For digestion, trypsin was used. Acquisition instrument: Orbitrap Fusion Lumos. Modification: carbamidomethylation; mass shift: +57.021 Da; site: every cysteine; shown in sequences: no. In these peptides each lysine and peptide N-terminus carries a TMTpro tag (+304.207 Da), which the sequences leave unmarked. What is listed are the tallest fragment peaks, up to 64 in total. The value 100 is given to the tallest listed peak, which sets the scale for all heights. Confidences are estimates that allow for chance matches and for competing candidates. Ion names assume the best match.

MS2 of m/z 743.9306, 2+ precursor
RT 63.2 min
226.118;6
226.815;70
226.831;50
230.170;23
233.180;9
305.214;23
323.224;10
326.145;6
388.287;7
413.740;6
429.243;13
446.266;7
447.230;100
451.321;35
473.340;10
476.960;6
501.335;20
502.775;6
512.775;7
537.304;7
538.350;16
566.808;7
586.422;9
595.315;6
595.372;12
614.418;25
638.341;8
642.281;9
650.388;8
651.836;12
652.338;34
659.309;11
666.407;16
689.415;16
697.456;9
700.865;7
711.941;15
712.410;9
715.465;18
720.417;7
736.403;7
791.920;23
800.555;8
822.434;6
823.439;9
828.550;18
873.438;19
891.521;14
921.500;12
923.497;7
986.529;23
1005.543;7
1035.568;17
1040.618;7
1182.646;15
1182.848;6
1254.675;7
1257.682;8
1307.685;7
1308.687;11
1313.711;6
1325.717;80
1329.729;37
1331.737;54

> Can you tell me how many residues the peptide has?
A total of 11 residues.

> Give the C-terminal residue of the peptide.
Arginine [R].

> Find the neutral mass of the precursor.
1485.847 Da; that is (m/z − 1.00728) times 2.

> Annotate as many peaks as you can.
whole tag at 305.214 | y4 at 447.230 | a2 at 473.340 | b2 at 501.335 | a3 at 586.422 | b3 at 614.418 | y6-17 at 642.281 | y6 at 659.309 | b4-18 at 697.456 | b4 at 715.465 | a5 at 800.555 | b5 at 828.550 | y8 at 873.438 | y9 at 986.529

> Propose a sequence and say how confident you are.
PVITLPDGSQR
Estimated probability: 99%

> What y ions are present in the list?
y4, y6, y8 and y9.

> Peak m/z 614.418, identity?
The peak at m/z 614.418 belongs to b3, i.e. the first 3 residues (PVI), charge 1+.